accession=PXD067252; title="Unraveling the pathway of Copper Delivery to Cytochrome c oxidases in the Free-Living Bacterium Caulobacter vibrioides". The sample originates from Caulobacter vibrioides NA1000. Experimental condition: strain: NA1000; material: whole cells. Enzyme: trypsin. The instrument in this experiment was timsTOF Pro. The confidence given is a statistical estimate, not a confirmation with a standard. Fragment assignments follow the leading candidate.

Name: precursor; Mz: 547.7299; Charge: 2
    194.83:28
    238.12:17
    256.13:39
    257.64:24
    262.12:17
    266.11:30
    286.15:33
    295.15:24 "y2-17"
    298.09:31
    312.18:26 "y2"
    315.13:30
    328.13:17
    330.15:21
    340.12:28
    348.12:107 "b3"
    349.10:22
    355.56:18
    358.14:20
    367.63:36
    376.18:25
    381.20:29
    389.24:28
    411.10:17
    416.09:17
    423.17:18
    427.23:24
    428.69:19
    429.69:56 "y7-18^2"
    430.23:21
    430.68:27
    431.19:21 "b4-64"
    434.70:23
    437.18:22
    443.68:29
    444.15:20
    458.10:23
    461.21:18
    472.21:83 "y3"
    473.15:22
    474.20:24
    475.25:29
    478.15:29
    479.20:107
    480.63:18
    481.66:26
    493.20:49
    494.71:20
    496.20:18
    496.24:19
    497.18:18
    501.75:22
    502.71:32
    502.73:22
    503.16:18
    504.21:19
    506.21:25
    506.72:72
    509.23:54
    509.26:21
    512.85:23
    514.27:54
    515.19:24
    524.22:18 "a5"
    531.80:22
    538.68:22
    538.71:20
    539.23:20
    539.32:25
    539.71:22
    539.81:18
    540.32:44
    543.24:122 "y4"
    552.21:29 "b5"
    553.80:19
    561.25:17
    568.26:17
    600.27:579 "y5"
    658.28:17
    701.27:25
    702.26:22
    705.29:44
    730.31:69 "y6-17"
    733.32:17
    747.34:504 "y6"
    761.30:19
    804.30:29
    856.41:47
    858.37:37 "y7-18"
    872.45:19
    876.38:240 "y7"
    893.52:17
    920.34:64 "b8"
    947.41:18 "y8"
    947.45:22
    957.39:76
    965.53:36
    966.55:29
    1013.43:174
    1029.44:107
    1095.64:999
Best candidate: M(ox)AEFGAC(cam)HR, probability 0.99
Mods: oxidation on M1 and carbamidomethylation on C7 | Formula: C44H67N15O14S2 | Precursor mass error: +1.7 ppm | Cleavages seen: 8 of 8 | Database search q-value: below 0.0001 | Protein match: Threonine--tRNA ligase (thrS, B8GZS7) | Precursor neutral mass: 1093.445 Da | Stretches of unproven order: none